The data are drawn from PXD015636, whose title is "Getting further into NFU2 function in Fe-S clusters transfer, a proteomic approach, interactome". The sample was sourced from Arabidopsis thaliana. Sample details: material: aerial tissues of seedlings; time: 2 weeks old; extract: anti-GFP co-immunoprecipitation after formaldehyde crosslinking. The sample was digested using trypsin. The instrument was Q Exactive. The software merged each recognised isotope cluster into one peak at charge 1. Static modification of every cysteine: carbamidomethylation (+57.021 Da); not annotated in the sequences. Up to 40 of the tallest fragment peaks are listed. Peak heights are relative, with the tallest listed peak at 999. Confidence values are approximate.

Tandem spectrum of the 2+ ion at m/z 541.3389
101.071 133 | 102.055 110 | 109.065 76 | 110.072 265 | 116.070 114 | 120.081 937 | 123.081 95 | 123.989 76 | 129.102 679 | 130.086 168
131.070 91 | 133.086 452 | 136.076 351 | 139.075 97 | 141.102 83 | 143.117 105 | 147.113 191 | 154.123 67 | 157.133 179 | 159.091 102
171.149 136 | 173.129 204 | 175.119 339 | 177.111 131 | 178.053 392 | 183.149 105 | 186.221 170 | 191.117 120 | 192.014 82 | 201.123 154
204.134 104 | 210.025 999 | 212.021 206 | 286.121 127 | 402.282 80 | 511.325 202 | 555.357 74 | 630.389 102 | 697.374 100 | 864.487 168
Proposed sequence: KGLLDAIVPR
Probability correct: 60%
Neutral mass: 1080.663 Da
Fragment assignments: y1 175.119, y5 555.357